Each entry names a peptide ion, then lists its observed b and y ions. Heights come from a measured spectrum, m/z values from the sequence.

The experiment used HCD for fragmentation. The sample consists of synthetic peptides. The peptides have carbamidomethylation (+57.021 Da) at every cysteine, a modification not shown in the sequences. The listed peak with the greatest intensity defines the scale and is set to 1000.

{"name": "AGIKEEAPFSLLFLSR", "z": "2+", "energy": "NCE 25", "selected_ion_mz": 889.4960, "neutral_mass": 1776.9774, "mz_array": [175.119, 242.150, 262.151, 370.245, 375.235, 499.287, 522.303, 628.330, 635.388, 699.367, 748.472, 768.925, 796.420, 825.467, 835.504, 853.977, 943.488, 982.572, 1030.520, 1079.625, 1143.604, 1150.662, 1256.688, 1279.704, 1403.757, 1408.747, 1516.841, 1536.842, 1603.873], "intensity_array": [40, 30, 60, 80, 50, 190, 80, 290, 60, 620, 20, 510, 10, 80, 50, 50, 30, 30, 10, 1000, 40, 390, 60, 360, 40, 530, 40, 50, 20], "assignment": ["y1", "b3", "y2", "b4", "y3", "b5", "y4", "b6", "y5", "b7", "y6", "y13 2+", "b8", "y14 2+", "y7", "y15 2+", "b9", "y8", "b10", "y9", "b11", "y10", "b12", "y11", "b13", "y12", "b14", "y13", "b15"]}

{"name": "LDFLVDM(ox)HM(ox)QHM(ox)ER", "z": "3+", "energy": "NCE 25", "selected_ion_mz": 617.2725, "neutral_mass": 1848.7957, "mz_array": [175.119, 229.118, 376.187, 489.271, 500.708, 574.226, 588.256, 588.339, 631.739, 681.273, 716.314, 737.815, 811.350, 868.863], "intensity_array": [10, 280, 300, 80, 40, 180, 10, 10, 460, 1000, 10, 600, 850, 550], "assignment": ["y1", "b2", "b3", "b4", "y7 2+", "y8 2+", "y4", "b5", "y9 2+", "y10 2+", "y5", "y11 2+", "y12 2+", "y13 2+"]}

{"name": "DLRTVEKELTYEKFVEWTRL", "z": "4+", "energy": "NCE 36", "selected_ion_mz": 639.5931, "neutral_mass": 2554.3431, "mz_array": [132.102, 229.118, 288.203, 385.219, 389.251, 402.224, 421.740, 486.267, 539.806, 542.803, 575.330, 584.977, 585.336, 593.327, 604.327, 614.665, 618.000, 674.859, 685.859, 704.373, 714.378, 724.384, 736.383, 739.380, 792.925, 803.441, 842.473, 857.446, 876.962, 921.493, 950.509, 971.516, 1078.604, 1084.600, 1207.647], "intensity_array": [110, 130, 70, 90, 220, 20, 30, 540, 120, 220, 680, 90, 410, 60, 80, 30, 40, 40, 170, 1000, 730, 30, 340, 110, 210, 840, 250, 190, 80, 50, 430, 100, 90, 30, 70], "assignment": ["y1", "b2", "y2", "b3", "y3", "y6 2+", "b7 2+", "b4", "y8 2+", "b9 2+", "y4", "b14 3+", "b5", "b10 2+", "y9 2+", "y14 3+", "b15 3+", "b11 2+", "y10 2+", "y5", "b6", "y17 3+", "y11 2+", "b12 2+", "y12 2+", "y6", "b7", "y13 2+", "b14 2+", "y14 2+", "y7", "b8", "y8", "b9", "y9"]}

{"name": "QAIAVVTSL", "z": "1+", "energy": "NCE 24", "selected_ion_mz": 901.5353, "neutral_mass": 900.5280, "mz_array": [200.103, 219.134, 313.187, 320.182, 384.224, 419.250, 483.293, 518.318, 582.361, 589.356, 683.409, 702.440, 770.441], "intensity_array": [30, 10, 130, 50, 280, 60, 880, 90, 1000, 130, 520, 80, 320], "assignment": ["b2", "y2", "b3", "y3", "b4", "y4", "b5", "y5", "b6", "y6", "b7", "y7", "b8"]}

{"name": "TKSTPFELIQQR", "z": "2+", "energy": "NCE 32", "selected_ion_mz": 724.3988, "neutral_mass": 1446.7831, "mz_array": [175.119, 230.150, 303.178, 317.182, 418.230, 431.236, 515.788, 544.320, 566.311, 657.404, 673.875, 786.447, 933.515, 1030.568, 1131.616, 1218.648], "intensity_array": [60, 330, 40, 100, 120, 90, 80, 90, 30, 120, 60, 90, 80, 1000, 170, 640], "assignment": ["y1", "b2", "y2", "b3", "b4", "y3", "y8 2+", "y4", "y9 2+", "y5", "y11 2+", "y6", "y7", "y8", "y9", "y10"]}

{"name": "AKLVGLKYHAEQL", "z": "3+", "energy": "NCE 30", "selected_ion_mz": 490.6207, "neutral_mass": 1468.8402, "mz_array": [132.102, 200.139, 260.160, 313.223, 412.292, 469.313, 505.811, 529.785, 541.329, 579.319, 582.397, 605.851, 635.861, 669.880, 888.457, 1058.563], "intensity_array": [821, 1000, 232, 474, 253, 242, 400, 295, 421, 295, 326, 905, 579, 905, 147, 200], "assignment": ["y1", "b2", "y2", "b3", "b4", "b5", "b9 2+", "y9 2+", "b10 2+", "y10 2+", "b6", "b11 2+", "y11 2+", "b12 2+", "y7", "y9"]}

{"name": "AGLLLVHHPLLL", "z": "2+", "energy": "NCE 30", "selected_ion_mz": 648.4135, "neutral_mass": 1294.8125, "mz_array": [242.150, 245.186, 355.234, 365.224, 421.256, 455.323, 468.318, 469.782, 526.324, 527.842, 567.386, 582.866, 592.382, 612.895, 704.445, 729.441, 828.509, 841.504, 941.593, 1051.641, 1054.677], "intensity_array": [690, 250, 360, 180, 60, 240, 160, 110, 1000, 120, 70, 500, 160, 70, 80, 190, 330, 430, 380, 120, 110], "assignment": ["b3", "y2", "b4", "y6 2+", "b8 2+", "y4", "b5", "b9 2+", "b10 2+", "y9 2+", "b6", "b11 2+", "y5", "y11 2+", "b7", "y6", "y7", "b8", "y8", "b10", "y9"]}

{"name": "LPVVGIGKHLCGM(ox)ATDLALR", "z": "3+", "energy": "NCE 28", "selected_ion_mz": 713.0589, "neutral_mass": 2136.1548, "mz_array": [175.119, 211.144, 288.203, 310.213, 409.281, 451.285, 466.302, 472.324, 507.827, 562.265, 579.386, 587.351, 618.807, 687.337, 688.399, 689.870, 725.389, 751.384, 759.436, 764.503, 779.895, 836.437, 864.948, 906.471, 914.482, 963.493, 964.016, 1012.543, 1123.523, 1236.608, 1373.666], "intensity_array": [83, 405, 12, 298, 131, 48, 60, 179, 24, 48, 48, 48, 24, 143, 71, 24, 24, 60, 71, 12, 345, 131, 1000, 48, 952, 119, 512, 131, 95, 48, 48], "assignment": ["y1", "b2", "y2", "b3", "b4", "b9 2+", "b5", "y4", "b10 2+", "y10 2+", "b6", "y5", "y11 2+", "y12 2+", "y6", "b13 2+", "b14 2+", "y13 2+", "y7", "b8", "y14 2+", "y15 2+", "y16 2+", "y8", "y17 2+", "y9", "y18 2+", "y19 2+", "y10", "y11", "y12"]}